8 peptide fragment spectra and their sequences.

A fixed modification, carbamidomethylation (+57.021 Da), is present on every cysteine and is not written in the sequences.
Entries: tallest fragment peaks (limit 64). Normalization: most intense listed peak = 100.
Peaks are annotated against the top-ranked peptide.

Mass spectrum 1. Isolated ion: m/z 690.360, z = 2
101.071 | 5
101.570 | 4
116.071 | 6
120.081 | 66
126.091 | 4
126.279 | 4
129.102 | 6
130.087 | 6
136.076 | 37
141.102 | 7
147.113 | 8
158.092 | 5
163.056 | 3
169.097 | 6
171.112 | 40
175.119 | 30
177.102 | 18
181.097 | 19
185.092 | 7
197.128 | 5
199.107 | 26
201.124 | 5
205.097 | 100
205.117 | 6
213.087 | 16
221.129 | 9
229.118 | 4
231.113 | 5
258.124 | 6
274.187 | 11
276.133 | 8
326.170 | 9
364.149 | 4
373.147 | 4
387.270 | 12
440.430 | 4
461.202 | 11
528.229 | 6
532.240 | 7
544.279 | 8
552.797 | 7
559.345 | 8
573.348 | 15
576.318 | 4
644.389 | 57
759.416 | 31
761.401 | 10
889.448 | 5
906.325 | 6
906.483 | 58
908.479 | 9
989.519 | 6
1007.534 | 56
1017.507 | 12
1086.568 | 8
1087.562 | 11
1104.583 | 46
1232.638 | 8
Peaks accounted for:
205.097 b2
120.081 immonium F
906.483 y7
644.389 y5
1007.534 y8
1104.583 y9
171.112 int. PT-CO
759.416 y6
175.119 y1
199.107 int. PT
181.097 int. PT-H2O
177.102 a2
573.348 y4
387.270 y3
274.187 y2
1087.562 y9-NH3
461.202 int. PTFD
276.133 b3
544.279 y9-NH3^2+
1232.638 y11
1086.568 y9-H2O
552.797 y9^2+
141.102 int. AP-CO
532.240 int. PTFDA
258.124 b3-H2O
989.519 y8-H2O
169.097 int. AP
889.448 y7-NH3
158.092 y1-NH3
364.149 int. TFD
Candidate: FGAPTFDAWIVR (99%)
Calculated monoisotopic mass: 1378.7034 Da; Share of listed intensity explained: 77%; Bond coverage: 11 of 11; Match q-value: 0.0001; Measured neutral mass: 1378.705 Da

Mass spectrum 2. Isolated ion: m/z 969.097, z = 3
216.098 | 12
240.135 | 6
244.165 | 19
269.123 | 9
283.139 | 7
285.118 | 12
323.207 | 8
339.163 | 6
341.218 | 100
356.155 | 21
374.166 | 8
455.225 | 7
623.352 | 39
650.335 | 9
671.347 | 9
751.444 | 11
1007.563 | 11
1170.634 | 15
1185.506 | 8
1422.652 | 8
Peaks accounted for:
341.218 y3
623.352 y6
356.155 b4-H2O
244.165 y2
1170.634 y10
216.098 int. SQ
1007.563 y9
751.444 y7
269.123 b3-H2O
374.166 b4
323.207 y3-H2O
455.225 b5-H2O
283.139 int. PGQ
Candidate: ASQSVDYDGDSYM[+15.9949]NWYQQKPGQPPK (90%)
Calculated monoisotopic mass: 2904.2661 Da; Share of listed intensity explained: 82%; Bond coverage: 7 of 24; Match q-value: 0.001; Measured neutral mass: 2904.269 Da

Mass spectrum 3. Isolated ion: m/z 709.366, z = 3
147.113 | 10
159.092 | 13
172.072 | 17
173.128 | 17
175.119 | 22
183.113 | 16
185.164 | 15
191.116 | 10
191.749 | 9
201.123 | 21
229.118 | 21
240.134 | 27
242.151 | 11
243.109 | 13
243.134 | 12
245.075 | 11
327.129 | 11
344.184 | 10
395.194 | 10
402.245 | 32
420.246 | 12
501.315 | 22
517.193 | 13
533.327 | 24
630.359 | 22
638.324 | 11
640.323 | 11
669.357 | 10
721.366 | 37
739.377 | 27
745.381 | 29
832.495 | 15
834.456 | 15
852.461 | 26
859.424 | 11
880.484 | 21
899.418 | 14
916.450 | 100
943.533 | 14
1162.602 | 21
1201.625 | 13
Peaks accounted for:
916.450 y8
721.366 y14^2+
402.245 y3
745.381 y6
240.134 b3-H2O
175.119 y1
630.359 y5
501.315 y4
229.118 int. EV
201.123 int. SL
172.072 int. NG
173.128 int. SL-CO
183.113 int. SL-H2O
899.418 y8-NH3
243.109 int. NGA
243.134 int. LE
245.075 int. DE
859.424 y7
242.151 int. GAL
Candidate: GSLEALNGALNGLGNDEVQVR (90%)
Calculated monoisotopic mass: 2125.0764 Da; Share of listed intensity explained: 59%; Bond coverage: 8 of 20; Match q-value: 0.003; Measured neutral mass: 2125.076 Da

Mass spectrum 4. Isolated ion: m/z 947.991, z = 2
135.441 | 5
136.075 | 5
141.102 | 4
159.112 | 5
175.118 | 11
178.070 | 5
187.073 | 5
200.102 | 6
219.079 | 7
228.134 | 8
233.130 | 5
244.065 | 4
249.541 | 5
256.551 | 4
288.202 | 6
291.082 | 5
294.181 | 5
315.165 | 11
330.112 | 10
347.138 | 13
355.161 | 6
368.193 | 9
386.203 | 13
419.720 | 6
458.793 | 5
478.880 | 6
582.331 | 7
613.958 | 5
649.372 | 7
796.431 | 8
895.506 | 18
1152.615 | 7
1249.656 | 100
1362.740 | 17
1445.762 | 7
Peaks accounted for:
1249.656 y11
895.506 y7
1362.740 y12
386.203 b4
347.138 int. QAM[+15.9949]
315.165 b3
175.118 y1
368.193 b4-H2O
228.134 int. VQ
796.431 y6
649.372 y5
219.079 int. AM[+15.9949]
1152.615 y10
355.161 int. PAAD
288.202 y2
200.102 int. QA
159.112 a2
136.075 immonium Y
Candidate: SVQAM[+15.9949]LPAADVFPYTIR (99%)
Calculated monoisotopic mass: 1893.9659 Da; Share of listed intensity explained: 73%; Bond coverage: 10 of 16; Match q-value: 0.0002; Measured neutral mass: 1893.967 Da

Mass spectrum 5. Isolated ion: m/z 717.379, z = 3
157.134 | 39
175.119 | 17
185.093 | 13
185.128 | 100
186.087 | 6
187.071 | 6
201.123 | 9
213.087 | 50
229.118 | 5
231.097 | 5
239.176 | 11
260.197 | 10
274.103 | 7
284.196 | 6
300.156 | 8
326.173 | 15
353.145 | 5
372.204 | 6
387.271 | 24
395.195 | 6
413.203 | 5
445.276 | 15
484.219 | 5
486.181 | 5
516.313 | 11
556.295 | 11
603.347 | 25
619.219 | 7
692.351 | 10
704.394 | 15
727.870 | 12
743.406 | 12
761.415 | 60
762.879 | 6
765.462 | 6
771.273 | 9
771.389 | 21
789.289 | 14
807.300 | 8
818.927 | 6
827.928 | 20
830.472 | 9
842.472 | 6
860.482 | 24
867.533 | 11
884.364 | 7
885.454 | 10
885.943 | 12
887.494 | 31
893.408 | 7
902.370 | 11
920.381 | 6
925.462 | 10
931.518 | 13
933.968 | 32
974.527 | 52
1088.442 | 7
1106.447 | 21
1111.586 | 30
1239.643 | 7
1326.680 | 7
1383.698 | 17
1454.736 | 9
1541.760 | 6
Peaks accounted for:
185.128 b2
974.527 y10
213.087 int. PD
157.134 a2
933.968 y19^2+
887.494 y9
1111.586 y11
603.347 y5
387.271 y3
771.389 y16^2+
827.928 y17^2+
175.119 y1
1383.698 y14
326.173 int. PDL
185.093 int. PD-CO
727.870 y15^2+
556.295 y11^2+
925.462 y19-NH3^2+
692.351 y14^2+
1454.736 y15
830.472 y8
201.123 int. LS
1239.643 y12
1326.680 y13
284.196 b3
1541.760 y16
762.879 y16-NH3^2+
818.927 y17-H2O^2+
229.118 int. DL
413.203 int. PDLS
Candidate: IAVPDLSAGSQHSGGGITDVLR (99%)
Calculated monoisotopic mass: 2149.1127 Da; Share of listed intensity explained: 62%; Bond coverage: 15 of 21; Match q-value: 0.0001; Measured neutral mass: 2149.115 Da

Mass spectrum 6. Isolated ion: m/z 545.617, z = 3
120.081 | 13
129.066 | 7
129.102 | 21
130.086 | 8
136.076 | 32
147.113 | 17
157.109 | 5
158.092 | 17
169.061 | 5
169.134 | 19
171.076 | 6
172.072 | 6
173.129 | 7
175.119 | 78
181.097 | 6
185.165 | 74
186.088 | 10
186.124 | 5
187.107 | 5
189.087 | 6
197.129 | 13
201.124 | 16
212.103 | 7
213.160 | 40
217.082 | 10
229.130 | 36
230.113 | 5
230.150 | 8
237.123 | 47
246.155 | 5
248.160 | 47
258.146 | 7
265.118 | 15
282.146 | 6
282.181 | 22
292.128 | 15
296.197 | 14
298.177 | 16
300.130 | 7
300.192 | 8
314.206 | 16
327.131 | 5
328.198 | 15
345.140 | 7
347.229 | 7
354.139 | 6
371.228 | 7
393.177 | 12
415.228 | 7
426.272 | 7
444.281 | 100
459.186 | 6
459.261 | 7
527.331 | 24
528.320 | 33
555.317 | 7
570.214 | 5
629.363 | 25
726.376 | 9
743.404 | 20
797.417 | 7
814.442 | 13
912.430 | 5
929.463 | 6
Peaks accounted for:
444.281 y4
185.165 a2
237.123 int. TY-CO
248.160 y2
213.160 b2
136.076 immonium Y
629.363 y6
129.102 y1-H2O
743.404 y7
169.134 int. PV-CO
147.113 y1
158.092 int. AN-CO
298.177 int. PVT
201.124 int. VT
314.206 b3
292.128 int. YQ
265.118 int. TY
296.197 b3-H2O
197.129 int. PV
814.442 y8
393.177 int. TYQ
217.082 int. TD
186.088 int. AN
726.376 y7-NH3
230.150 y2-H2O
130.086 y1-NH3
347.229 y3
345.140 int. QTD
555.317 y5-NH3
426.272 y4-H2O
797.417 y8-NH3
173.129 int. VT-CO
300.130 int. NGQ
212.103 int. QT-H2O
459.261 b4-H2O
929.463 y9
172.072 int. NG
189.087 int. TD-CO
327.131 int. QTD-H2O
230.113 int. QT
Candidate: LVTYQTDANGQPVTK (99%)
Calculated monoisotopic mass: 1633.8312 Da; Share of listed intensity explained: 69%; Bond coverage: 10 of 14; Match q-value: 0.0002; Measured neutral mass: 1633.829 Da

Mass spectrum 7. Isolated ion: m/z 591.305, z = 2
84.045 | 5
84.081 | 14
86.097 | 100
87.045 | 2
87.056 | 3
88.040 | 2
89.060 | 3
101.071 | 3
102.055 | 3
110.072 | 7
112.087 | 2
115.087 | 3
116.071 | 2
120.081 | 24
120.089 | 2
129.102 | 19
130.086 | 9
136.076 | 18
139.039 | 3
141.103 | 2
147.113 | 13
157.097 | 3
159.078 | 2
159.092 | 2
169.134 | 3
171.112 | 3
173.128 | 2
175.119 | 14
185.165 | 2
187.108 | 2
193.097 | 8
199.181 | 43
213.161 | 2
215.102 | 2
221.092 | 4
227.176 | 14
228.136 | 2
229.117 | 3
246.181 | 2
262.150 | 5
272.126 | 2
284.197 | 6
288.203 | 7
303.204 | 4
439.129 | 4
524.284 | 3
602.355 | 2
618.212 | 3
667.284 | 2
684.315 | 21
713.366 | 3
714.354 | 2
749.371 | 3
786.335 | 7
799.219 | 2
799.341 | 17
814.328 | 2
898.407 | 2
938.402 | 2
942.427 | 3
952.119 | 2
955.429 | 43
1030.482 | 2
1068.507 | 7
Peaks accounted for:
86.097 immonium L/I
955.429 y8
199.181 a2
684.315 y5
129.102 int. GV-CO
136.076 immonium Y
799.341 y6
227.176 b2
175.119 y1
1068.507 y9
284.197 b3
262.150 y2
439.129 int. DCY
157.097 int. GV
524.284 y4
171.112 int. LG
215.102 int. VD
938.402 y8-NH3
187.108 int. VS
667.284 y5-NH3
112.087 immonium R-NH3
898.407 y7
272.126 int. GVD
88.040 immonium D
Candidate: LLGVDCYVSR (99%)
Calculated monoisotopic mass: 1180.5910 Da; Share of listed intensity explained: 66%; Bond coverage: 8 of 9; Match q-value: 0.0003; Measured neutral mass: 1180.595 Da

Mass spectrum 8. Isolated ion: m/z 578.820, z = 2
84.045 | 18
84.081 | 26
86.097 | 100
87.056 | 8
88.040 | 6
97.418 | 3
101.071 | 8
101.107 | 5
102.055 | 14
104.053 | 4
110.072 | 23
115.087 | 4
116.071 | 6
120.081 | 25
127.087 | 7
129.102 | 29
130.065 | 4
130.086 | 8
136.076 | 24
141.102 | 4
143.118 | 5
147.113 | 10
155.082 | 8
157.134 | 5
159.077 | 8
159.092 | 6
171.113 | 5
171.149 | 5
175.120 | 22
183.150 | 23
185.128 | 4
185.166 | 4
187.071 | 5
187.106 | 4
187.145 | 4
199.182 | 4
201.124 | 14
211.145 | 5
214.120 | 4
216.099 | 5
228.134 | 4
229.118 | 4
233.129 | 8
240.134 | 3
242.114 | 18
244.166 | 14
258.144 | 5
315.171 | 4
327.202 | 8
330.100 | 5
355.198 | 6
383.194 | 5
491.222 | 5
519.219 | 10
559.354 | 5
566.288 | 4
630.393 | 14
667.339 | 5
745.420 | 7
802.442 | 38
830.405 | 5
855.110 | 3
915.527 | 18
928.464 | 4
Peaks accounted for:
86.097 immonium L/I
802.442 y8
175.120 y1
915.527 y9
242.114 b3
630.393 y6
327.202 a4
745.420 y7
355.198 b4
88.040 immonium D
559.354 y5
383.194 int. PLGD
214.120 a3
Candidate: SGPLGDATAVLR (99%)
Calculated monoisotopic mass: 1155.6248 Da; Share of listed intensity explained: 37%; Bond coverage: 6 of 11; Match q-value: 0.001; Measured neutral mass: 1155.625 Da

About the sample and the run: Protease used: trypsin. Recorded with HCD fragmentation (instrument: Q Exactive).